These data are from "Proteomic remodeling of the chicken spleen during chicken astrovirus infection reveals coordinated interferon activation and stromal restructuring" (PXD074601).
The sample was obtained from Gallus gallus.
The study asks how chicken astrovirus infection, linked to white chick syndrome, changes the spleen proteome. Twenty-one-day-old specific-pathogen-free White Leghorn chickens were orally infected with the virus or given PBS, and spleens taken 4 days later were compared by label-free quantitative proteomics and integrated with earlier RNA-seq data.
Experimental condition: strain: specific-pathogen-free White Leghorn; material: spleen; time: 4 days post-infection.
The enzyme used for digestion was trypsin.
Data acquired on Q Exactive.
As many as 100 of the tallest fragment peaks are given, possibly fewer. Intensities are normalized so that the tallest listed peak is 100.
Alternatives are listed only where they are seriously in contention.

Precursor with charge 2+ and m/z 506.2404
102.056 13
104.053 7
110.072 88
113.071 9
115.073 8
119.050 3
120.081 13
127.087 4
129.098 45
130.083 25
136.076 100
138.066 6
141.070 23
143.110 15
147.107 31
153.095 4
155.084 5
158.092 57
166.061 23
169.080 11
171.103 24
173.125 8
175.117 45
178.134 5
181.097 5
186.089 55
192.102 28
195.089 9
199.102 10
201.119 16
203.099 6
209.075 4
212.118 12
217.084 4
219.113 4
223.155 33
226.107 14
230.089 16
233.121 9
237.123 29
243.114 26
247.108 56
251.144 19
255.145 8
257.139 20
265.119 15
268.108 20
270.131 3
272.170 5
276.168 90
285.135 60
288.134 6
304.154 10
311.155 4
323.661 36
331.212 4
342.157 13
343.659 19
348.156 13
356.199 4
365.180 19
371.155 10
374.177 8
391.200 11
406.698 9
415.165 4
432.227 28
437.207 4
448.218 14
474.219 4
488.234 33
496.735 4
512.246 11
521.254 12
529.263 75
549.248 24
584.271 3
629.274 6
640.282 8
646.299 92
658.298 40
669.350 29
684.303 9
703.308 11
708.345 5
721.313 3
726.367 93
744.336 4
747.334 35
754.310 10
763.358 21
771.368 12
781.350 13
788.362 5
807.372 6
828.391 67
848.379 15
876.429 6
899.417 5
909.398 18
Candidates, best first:
1. YTTPTGDTR (confidence 98%)
Modified residues: none
Elemental formula: C42H66N12O17
Calculated monoisotopic mass: 1010.4669 Da
Precursor mass error: -0.6 ppm
Cleavages seen: 6 of 8
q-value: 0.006
Ions assigned: [(136.076, "imm Y"), (158.092, "y(1)-NH3"), (175.117, "y(1)"), (237.123, "a(2)"), (247.108, "b(2)-H2O"), (265.119, "b(2)"), (276.168, "y(2)"), (323.661, "y(6)^2+"), (348.156, "b(3)-H2O"), (365.180, "y(7)-H2O^2+"), (371.155, "internal PTGD"), (391.200, "y(3)"), (448.218, "y(4)")]